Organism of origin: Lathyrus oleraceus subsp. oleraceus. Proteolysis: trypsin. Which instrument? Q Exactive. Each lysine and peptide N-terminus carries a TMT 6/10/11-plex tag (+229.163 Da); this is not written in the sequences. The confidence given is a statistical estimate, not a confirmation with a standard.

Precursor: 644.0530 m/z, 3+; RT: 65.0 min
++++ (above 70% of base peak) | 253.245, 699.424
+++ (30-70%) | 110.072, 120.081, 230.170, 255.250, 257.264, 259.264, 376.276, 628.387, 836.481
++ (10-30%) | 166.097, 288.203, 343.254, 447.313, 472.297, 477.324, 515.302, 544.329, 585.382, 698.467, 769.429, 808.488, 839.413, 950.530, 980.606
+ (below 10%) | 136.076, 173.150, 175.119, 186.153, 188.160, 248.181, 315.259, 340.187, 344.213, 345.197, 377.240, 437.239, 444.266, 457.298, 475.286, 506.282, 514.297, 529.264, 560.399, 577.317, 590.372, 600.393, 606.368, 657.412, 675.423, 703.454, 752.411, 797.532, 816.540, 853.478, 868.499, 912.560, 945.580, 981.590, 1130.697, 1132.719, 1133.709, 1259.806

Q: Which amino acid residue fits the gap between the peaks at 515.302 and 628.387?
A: Spacing 113.085 -> leucine or isoleucine (L/I), residue mass 113.084.

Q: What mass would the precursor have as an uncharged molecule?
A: Applying (m/z − 1.00728) × 3 yields 1929.137 Da.

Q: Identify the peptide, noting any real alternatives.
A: DVALAHILVYETK
Conf.: firm
Alternatives: n/a

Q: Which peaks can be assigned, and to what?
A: 110.072 -> imm. H, 136.076 -> imm. Y, 230.170 -> intact tag, 345.197 -> b1, 376.276 -> y1, 444.266 -> b2, 475.286 -> b7 2+, 477.324 -> y2, 515.302 -> b3, 600.393 -> a4, 606.368 -> y3, 628.387 -> b4, 699.424 -> b5, 769.429 -> y4, 808.488 -> a6, 836.481 -> b6, 868.499 -> y5, 981.590 -> y6
Further peaks fit a co-eluting peptide: LELLVDK, charge 2, m/z 644.42; its peaks: 472.297 -> b2, 585.382 -> b3, 590.372 -> y3, 698.467 -> b4, 703.454 -> y4, 797.532 -> b5, 816.540 -> y5, 912.560 -> b6, 945.580 -> y6